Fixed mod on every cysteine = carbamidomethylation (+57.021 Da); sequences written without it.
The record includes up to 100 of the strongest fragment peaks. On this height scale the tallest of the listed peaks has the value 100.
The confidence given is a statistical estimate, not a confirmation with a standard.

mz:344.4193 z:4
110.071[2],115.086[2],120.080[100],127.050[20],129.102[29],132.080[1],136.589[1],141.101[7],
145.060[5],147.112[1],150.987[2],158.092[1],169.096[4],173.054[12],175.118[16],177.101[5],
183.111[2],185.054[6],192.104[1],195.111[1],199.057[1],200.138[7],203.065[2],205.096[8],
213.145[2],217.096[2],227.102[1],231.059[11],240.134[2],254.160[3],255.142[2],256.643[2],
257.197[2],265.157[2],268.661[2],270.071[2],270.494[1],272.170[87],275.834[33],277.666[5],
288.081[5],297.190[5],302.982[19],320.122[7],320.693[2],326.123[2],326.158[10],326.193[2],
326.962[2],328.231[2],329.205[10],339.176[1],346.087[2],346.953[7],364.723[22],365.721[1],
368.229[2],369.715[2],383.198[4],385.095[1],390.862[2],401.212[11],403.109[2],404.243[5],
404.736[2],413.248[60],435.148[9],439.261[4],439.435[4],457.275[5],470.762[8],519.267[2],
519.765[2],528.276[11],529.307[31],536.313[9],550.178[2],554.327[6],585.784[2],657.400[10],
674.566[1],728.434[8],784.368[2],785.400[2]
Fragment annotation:
175.118: y1
272.170: y2
136.589: y2^2+
401.212: y3
529.307: y4
265.157: y4^2+
657.400: y5
329.205: y5^2+
728.434: y6
364.723: y6^2+
413.248: y7^2+
275.834: y7^3+
470.762: y8^2+
528.276: y9^2+
585.784: y10^2+
390.862: y10^3+
205.096: b2
320.122: b3
435.148: b4
550.178: b5
158.092: y1-17
254.160: y2-18
255.142: y2-17
383.198: y3-18
192.104: y3-18^2+
256.643: y4-17^2+
320.693: y5-17^2+
404.243: y7-18^2+
404.736: y7-17^2+
519.267: y9-18^2+
519.765: y9-17^2+
177.101: a2
141.101: internal PA-28
145.060: internal GD-28
169.096: internal PA
173.054: internal GD
200.138: internal AK
203.065: internal DD-28
227.102: internal EP
231.059: internal DD
257.197: internal KK
288.081: internal GDD
297.190: internal PAK
328.231: internal AKK
346.087: internal DDD
403.109: internal GDDD
457.275: internal AKKE
554.327: internal PAKKE
120.080: imm. F
Top hit: FGDDDPAKKEPR
Confidence: 99%
Chemical formula: C59H91N17O21; Calculated monoisotopic mass: 1373.6575 Da; Organism: Homo sapiens; Measured neutral mass: 1373.648 Da

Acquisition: The analysed material came from Homo sapiens. For these spectra the fragmentation method was HCD.